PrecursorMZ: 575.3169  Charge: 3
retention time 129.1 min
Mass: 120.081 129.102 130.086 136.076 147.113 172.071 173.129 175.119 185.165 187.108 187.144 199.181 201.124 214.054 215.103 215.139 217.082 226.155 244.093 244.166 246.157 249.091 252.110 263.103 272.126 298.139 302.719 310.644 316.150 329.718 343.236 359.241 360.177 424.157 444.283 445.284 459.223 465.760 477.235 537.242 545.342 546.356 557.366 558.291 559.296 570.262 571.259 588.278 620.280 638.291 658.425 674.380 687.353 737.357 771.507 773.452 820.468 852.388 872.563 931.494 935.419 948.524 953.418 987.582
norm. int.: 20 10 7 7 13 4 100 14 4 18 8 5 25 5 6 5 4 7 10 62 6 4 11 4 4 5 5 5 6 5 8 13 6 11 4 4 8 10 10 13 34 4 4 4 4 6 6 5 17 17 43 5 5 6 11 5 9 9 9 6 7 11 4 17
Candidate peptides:
  HNGDLTVDTIIK(cm)IAR 0.75
Fragment assignments:
175.119  y1
246.157  y2
252.110  b2
298.139  internal-TVD-H2O
310.644  b6-H2O^2
316.150  internal-TVD
329.718  y5^2
359.241  y3
360.177  b7-H2O^2
424.157  b4
537.242  b5
545.342  y4
620.280  b6-H2O
638.291  b6
658.425  y5
737.357  b7
771.507  y6
852.388  b8
872.563  y7
935.419  b9-H2O
987.582  y8

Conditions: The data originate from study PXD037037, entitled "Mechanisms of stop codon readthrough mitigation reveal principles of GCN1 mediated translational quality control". Species listed for the study: Caenorhabditis elegans and Homo sapiens. The enzyme used for digestion was trypsin. Fragment spectra were generated by HCD and measured on Q Exactive HF.